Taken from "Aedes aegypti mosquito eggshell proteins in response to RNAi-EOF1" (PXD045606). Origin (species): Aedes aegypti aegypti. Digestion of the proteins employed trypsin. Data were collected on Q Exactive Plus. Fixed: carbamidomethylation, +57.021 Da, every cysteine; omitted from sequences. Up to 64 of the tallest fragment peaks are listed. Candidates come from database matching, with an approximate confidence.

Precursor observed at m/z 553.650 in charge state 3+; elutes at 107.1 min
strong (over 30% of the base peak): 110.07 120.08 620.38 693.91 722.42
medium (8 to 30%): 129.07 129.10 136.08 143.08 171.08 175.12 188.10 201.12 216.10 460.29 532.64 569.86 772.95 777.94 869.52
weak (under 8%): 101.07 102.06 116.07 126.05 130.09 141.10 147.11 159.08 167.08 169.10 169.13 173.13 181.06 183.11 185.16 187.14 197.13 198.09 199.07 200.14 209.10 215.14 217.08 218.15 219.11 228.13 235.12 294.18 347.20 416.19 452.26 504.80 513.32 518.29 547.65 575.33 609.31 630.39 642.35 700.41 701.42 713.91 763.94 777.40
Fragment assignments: y1 175.12, y3 347.20, y4 460.29, y6 630.39, y7 701.42, y9 869.52, y10^2 513.32, y11^2 569.86, y12^2 620.38, y13^2 693.91, y14^2 722.42, y15^2 772.95, b2 216.10, y10-NH3^2 504.80, y14-NH3^2 713.91, y15-H2O^2 763.94, b2-H2O 198.09, b2-NH3 199.07, a2 188.10, prec-H2O^3 547.65, internal AG-CO 101.07, internal AG 129.07, internal PA-CO 141.10, internal AA 143.08, internal TG 159.08, internal PA 169.10, internal TL-CO 187.14, internal TL-H2O 197.13, internal TL 215.14, Imm-F 120.08
Proposed peptide: NTGFTLRPAAGLLTAR, probability 0.99
Modifications: none | Elemental formula: C73H123N23O21 | Intensity explained: 63% | Bonds covered: 12 of 15 | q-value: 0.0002 | Neutral mass: 1657.928 Da | Residues the ladder does not order: P8-A9, G11-L12, T14-A15